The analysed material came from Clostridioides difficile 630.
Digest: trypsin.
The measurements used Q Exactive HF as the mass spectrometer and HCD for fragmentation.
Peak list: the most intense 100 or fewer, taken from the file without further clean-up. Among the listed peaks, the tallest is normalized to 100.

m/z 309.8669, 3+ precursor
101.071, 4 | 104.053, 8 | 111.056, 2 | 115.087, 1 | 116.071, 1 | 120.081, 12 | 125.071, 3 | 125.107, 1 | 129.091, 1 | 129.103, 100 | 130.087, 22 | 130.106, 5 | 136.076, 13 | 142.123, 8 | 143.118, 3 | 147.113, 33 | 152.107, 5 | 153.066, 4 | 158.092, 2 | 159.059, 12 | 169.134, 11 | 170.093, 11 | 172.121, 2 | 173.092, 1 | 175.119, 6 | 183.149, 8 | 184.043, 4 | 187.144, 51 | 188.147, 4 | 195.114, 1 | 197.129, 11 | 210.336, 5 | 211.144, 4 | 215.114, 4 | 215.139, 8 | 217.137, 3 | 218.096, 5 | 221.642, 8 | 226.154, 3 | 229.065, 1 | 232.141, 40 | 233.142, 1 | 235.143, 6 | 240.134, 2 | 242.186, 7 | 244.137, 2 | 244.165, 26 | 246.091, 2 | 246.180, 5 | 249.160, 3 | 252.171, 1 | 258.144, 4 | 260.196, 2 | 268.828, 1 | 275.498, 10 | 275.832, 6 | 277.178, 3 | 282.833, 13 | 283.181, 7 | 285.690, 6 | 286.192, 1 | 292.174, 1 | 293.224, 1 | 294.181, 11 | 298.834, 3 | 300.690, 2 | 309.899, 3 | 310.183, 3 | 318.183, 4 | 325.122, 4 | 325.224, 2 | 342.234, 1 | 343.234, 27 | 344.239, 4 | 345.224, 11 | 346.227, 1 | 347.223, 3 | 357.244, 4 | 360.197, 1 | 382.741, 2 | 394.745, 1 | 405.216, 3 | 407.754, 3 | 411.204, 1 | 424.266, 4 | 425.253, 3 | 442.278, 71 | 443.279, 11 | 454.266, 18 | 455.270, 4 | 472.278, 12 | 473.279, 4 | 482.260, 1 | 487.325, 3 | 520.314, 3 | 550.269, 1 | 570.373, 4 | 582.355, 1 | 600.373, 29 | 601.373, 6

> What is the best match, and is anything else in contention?
LTIKEPVK 99%

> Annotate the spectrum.
y1-H2O+: 129.10
y1-NH3+: 130.09
y1-H2O+ isotope: 130.11
y1+: 147.11
y3++: 172.12
a2+: 187.14
a2+ isotope: 188.15
b2-H2O+: 197.13
b2+: 215.14
y2+: 246.18
y5-NH3++: 292.17
y5++: 300.69
y3-H2O+: 325.22
y3+: 343.23
y3+ isotope: 344.24
y7++: 407.75
y4-H2O+: 454.27
y4-H2O+ isotope: 455.27
y4+: 472.28
y4+ isotope: 473.28
y5+: 600.37
y5+ isotope: 601.37